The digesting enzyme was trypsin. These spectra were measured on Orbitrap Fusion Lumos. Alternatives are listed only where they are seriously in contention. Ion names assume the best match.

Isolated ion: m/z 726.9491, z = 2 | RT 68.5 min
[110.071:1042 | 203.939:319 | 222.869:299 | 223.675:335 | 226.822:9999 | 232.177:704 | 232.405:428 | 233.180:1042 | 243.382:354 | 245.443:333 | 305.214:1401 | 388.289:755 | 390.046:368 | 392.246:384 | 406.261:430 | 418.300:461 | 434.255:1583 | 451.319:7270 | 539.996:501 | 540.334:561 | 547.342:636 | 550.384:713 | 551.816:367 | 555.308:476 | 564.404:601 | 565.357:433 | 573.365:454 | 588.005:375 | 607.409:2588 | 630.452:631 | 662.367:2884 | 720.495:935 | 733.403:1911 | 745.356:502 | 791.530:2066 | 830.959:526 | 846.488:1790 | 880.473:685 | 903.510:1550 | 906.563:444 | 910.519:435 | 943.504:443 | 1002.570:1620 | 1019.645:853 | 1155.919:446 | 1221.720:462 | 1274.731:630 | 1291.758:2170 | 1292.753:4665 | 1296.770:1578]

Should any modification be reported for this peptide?
Yes - a TMTpro tag on the N-terminus and a TMTpro tag on K8.

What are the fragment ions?
y1+ +K[TMTpro] (451.319); y2+ +V (550.384); y3+ +G (607.409); y4+ +L (720.495); y5+ +A (791.530); y6+ +D (906.563); y7+ +L (1019.645); b1+ +[TMTpro]-E (434.255); b2+ +L (547.342); b3+ +D (662.367); b4+ +A (733.403); b5+ +L (846.488); b6+ +G (903.510); b7+ +V (1002.570); a1+ (406.261); intact tag (305.214)

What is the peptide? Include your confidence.
[TMTpro]-ELDALGVK[TMTpro]
ID confidence: 99%
Competing matches: nothing close

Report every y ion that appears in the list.
y1, y2, y3, y4, y5, y6 and y7.

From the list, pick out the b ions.
b1, b2, b3, b4, b5, b6 and b7.

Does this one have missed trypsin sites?
None present.

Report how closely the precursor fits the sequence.
That is an error of -0.6 ppm, since the calculated m/z is 726.9495.